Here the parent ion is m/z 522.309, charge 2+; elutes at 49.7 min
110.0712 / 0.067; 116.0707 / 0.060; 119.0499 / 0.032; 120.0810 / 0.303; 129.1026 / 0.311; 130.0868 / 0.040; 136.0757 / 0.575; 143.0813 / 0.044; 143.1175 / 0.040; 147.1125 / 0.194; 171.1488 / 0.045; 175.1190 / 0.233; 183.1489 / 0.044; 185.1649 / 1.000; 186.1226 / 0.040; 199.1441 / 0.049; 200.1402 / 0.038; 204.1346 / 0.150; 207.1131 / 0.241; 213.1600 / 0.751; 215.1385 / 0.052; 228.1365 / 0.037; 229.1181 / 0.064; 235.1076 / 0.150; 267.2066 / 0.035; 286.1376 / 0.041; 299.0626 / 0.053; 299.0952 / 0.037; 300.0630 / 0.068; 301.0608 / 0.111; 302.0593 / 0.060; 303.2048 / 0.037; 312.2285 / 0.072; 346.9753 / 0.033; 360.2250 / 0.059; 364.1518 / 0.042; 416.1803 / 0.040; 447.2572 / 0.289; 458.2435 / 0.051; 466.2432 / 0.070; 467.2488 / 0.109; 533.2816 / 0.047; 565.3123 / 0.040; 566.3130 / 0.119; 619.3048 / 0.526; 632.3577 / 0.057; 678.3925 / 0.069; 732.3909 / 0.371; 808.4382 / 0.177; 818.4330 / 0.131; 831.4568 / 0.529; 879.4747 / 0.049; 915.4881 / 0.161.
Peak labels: 147.1125 -> y(1) +K, 204.1346 -> y(2) +G, 303.2048 -> y(3) +V, 360.2250 -> y(4) +G, 447.2572 -> y(5) +S, 619.3048 -> y(7) +GD, 732.3909 -> y(8) +I, 831.4568 -> y(9) +V, 213.1600 -> b(2) +IV, 312.2285 -> b(3) +V, 129.1026 -> y(1)-H2O, 130.0868 -> y(1)-NH3, 186.1226 -> y(2)-H2O, 185.1649 -> a(2), 171.1488 -> int. VV-CO, 199.1441 -> int. VV, 286.1376 -> int. IGD
Proposed peptides:
#1 IVVIGDSGVGK | almost certain, 99%
Modifications: none | Chemical formula: C46H82N12O15 | Theoretical neutral mass: 1042.6023 Da | Explained intensity: 56% | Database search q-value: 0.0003 | Neutral mass: 1042.603 Da | Residues the ladder does not order: I1-V2, G5-D6
Likely interfering peptide: YAELVYAGR, charge 2, m/z 521.27; its peaks: 175.1190 -> y(1), 235.1076 -> b(2), 364.1518 -> b(3), 466.2432 -> y(4), 565.3123 -> y(5), 678.3925 -> y(6)

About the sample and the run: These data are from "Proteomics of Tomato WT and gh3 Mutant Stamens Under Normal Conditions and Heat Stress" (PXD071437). Species: Solanum lycopersicum. Sample conditions: strain: Micro-Tom; material: stamens from 10 mm floral buds. Digestion of the proteins employed trypsin. Spectra from Q Exactive.